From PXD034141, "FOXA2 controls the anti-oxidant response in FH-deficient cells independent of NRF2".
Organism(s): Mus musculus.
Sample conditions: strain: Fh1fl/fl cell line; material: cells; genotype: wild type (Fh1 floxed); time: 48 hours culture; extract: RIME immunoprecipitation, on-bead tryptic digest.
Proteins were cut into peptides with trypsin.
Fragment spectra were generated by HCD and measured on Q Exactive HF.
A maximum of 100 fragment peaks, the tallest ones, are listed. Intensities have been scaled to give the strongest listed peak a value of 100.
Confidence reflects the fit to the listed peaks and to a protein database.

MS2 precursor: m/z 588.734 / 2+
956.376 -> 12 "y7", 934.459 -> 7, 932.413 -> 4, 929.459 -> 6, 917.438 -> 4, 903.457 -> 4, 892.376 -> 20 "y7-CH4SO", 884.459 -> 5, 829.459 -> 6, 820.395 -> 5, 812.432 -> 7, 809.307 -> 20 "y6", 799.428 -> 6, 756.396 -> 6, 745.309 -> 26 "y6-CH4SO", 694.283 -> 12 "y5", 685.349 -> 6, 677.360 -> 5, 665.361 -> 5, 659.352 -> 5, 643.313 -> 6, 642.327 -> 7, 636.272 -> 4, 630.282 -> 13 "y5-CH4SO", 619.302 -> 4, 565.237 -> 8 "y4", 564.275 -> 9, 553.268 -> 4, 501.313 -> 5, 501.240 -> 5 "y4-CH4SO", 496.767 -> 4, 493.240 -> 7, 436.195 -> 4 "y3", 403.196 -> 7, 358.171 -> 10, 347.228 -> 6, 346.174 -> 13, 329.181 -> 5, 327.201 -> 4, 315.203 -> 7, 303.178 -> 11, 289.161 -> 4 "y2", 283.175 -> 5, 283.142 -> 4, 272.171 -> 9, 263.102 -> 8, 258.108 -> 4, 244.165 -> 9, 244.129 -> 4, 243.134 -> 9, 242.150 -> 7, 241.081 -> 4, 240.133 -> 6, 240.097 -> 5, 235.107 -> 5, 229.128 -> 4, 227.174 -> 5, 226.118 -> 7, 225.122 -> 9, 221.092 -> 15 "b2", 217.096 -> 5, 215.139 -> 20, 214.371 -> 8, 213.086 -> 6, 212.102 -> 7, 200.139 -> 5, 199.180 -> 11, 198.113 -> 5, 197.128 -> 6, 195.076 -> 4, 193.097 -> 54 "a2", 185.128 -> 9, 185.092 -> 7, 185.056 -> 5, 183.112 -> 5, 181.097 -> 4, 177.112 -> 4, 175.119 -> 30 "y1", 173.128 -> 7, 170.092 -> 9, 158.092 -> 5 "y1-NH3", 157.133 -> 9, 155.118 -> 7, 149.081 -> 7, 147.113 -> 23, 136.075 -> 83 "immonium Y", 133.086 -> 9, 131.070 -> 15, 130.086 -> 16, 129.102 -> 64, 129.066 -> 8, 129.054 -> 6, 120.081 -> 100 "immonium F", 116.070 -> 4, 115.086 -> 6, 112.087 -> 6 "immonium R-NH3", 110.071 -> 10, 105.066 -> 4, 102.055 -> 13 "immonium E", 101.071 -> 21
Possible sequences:
1. GYFDEEM(+15.99)NR (0.99)
PTMs: oxidation on M7 | Cleavages seen: 7 of 8 | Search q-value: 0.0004 | Organism: Mus musculus | Observed mass: 1175.453 Da | Order taken from the database: G1-Y2